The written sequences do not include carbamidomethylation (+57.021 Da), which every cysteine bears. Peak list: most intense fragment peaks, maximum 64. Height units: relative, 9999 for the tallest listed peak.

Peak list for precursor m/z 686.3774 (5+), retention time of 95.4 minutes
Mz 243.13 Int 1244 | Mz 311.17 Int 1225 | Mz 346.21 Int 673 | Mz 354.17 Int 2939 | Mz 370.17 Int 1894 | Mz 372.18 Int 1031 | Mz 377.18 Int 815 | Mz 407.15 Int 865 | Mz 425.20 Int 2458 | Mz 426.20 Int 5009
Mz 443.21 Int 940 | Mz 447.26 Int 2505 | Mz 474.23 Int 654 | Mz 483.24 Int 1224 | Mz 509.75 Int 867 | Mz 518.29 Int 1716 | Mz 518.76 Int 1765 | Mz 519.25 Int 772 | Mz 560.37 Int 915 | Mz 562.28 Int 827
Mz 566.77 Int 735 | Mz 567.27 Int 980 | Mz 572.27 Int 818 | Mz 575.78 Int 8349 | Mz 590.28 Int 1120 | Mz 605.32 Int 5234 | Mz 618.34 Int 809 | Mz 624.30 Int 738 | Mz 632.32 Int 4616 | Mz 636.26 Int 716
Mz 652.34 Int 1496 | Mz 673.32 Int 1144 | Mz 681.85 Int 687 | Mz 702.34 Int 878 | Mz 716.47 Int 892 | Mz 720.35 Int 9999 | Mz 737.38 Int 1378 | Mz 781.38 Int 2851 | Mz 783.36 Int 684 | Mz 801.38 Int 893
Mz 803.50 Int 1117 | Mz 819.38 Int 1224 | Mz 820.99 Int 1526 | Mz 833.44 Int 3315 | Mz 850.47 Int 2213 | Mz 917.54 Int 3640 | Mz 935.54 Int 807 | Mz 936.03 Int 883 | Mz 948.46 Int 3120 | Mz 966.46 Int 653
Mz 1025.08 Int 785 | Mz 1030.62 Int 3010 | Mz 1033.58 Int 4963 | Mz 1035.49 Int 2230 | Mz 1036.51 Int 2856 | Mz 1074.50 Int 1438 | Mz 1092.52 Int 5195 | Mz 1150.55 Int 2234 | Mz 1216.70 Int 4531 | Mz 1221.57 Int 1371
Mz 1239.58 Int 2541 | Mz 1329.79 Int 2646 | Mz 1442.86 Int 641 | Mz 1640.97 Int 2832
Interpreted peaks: y5 (560.37), y7 (716.47), y8 (803.50), y9 (917.54), y10 (1030.62), y11 (1216.70), y12 (1329.79), y13 (1442.86), y15 (1640.97), y15^2 (820.99), y19^2 (1033.58), b6 (652.34), b7 (781.38), b9^2 (483.24), b10 (1036.51), b10^2 (518.76), b11 (1150.55), b11^2 (575.78), b12^2 (632.32), b13^2 (681.85), y19-17^2 (1025.08), b9-18^2 (474.23), b10-18^2 (509.75), b11-18^2 (566.77), b11-17^2 (567.27), internal PVN (311.17), internal PSAN (370.17), internal PVND (426.20)
Ranked matches:
* SKDHAIEPSANLVPVNDPTLLWINSGVATLKK, 99%
Calculated mass: 3426.8511 Da
Precursor mass error: -0.1 ppm
Intensity explained: 50%
Cleavages seen: 16 of 31
Protein: Alanine--tRNA ligase (alaS, Q8CWY0)
Location: 19-50
Protein's organism: Streptococcus mutans
Measured neutral mass: 3426.851 Da
Residues the ladder does not order: S1-I6, P8-S9, P14-D17, P18-T19, G26-V27, A28-K32
Further peaks fit a co-eluting peptide: ELEAFTQFGSDLDSATQAK, charge 3, m/z 686.66; its peaks: b2 (243.13), y3 (346.21), b3 (372.18), b4 (443.21), y4 (447.26), y5 (518.29), b5 (590.28), y6 (605.32), y7 (720.35), b7 (819.38), y8 (833.44), y9 (948.46), b8 (966.46), y10 (1035.49), y11 (1092.52), y12 (1239.58)

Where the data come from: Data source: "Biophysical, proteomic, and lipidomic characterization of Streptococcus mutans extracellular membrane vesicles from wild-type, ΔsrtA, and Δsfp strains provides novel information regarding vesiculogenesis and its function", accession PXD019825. Organism(s): Streptococcus mutans serotype C. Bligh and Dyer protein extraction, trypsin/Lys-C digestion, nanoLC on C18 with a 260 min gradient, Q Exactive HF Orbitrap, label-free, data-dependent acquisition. Digest: trypsin. Analysis was carried out on Q Exactive HF.